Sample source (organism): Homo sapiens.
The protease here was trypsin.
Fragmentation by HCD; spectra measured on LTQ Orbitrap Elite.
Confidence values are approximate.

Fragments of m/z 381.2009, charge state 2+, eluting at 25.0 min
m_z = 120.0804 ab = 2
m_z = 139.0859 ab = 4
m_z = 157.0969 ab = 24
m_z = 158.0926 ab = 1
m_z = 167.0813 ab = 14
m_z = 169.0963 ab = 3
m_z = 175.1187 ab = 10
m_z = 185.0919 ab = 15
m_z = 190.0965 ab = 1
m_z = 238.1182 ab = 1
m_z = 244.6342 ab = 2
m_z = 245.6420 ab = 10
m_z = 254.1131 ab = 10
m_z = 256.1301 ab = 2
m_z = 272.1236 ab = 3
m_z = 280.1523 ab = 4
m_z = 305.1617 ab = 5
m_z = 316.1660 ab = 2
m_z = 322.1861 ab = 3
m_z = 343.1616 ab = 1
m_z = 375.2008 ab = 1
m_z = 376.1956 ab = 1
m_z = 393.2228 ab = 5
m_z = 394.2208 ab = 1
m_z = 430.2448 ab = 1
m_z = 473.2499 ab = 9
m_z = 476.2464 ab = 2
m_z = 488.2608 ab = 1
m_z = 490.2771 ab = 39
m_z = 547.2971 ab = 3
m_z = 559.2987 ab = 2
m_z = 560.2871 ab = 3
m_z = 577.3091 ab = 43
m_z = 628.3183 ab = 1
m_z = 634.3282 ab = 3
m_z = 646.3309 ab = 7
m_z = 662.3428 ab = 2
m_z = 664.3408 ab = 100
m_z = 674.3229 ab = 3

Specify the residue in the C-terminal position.
Arginine [R].

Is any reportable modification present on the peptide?
No, nothing to report.

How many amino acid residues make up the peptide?
A total of 7 residues.

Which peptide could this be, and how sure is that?
PSSPAFR [confident]

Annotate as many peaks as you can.
120.0804 -> imm. F | 157.0969 -> a2+ | 158.0926 -> y1-NH3+ | 167.0813 -> b2-H2O+ | 169.0963 -> internal PA | 175.1187 -> y1+ | 185.0919 -> b2+ | 238.1182 -> internal SPA-H2O | 245.6420 -> y4++ | 254.1131 -> b3-H2O+ | 256.1301 -> internal SPA | 272.1236 -> b3+ | 280.1523 -> y5-H2O++ | 305.1617 -> y2-NH3+ | 316.1660 -> internal PAF | 322.1861 -> y2+ | 343.1616 -> internal SSPA | 376.1956 -> y3-NH3+ | 393.2228 -> y3+ | 473.2499 -> y4-NH3+ | 490.2771 -> y4+ | 559.2987 -> y5-H2O+ | 560.2871 -> y5-NH3+ | 577.3091 -> y5+ | 646.3309 -> y6-H2O+ | 664.3408 -> y6+

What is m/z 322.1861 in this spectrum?
The m/z 322.1861 peak is y2+, meaning the last 2 residues (FR), charge 1+.

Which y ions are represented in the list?
y1, y2, y3, y4, y5 and y6.